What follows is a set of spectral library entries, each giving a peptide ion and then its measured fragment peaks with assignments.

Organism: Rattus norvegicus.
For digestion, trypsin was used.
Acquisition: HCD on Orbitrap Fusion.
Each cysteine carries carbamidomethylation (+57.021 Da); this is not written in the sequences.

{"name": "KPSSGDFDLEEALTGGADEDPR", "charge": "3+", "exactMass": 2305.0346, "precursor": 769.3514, "peakList": [[120.081, 74, "imm. F"], [129.102, 207], [159.076, 21, "TG internal"], [175.119, 614, "y1"], [192.351, 35], [201.087, 21, "EA internal"], [215.139, 36, "LT internal"], [226.155, 22, "b2"], [243.134, 22, "LE internal"], [255.145, 33, "y2-NH3"], [259.092, 50, "EE internal"], [263.102, 20, "DF internal"], [272.172, 1000, "y2"], [330.129, 24, "EEA internal"], [332.159, 26], [474.226, 22, "b9 2+"], [480.230, 23], [516.241, 46, "y4"], [538.746, 66, "b10 2+"], [568.258, 22], [572.268, 21, "b6"], [585.276, 24], [589.273, 20], [594.260, 49, "b11-H2O 2+"], [595.258, 63], [603.270, 154, "b11 2+"], [612.281, 23], [629.786, 25, "b12-H2O 2+"], [631.268, 78, "y5"], [638.790, 83, "b12 2+"], [646.231, 25], [702.309, 54, "y6"], [706.268, 29], [709.339, 75], [719.338, 31, "b7"], [733.350, 29], [734.333, 25], [735.320, 23], [737.351, 20], [739.356, 34], [745.850, 56, "b14 2+"], [751.358, 338], [752.345, 397], [759.324, 219, "y7"], [763.682, 23, "p-NH3 3+"], [816.346, 550, "y8"], [818.342, 41], [834.365, 127, "b8"], [835.354, 43], [917.394, 448, "y9"], [947.443, 134, "b9"], [948.428, 82], [1008.941, 31, "b20-H2O 2+"], [1012.468, 25, "y10-H2O"], [1030.485, 102, "y10"], [1058.469, 21, "b10-H2O"], [1076.487, 143, "b10"], [1101.515, 40, "y11"], [1148.453, 50], [1149.490, 30], [1205.532, 94, "b11"], [1258.558, 25, "b12-H2O"], [1276.569, 244, "b12"], [1389.639, 59, "b13"]]}
How sure: confident, 99%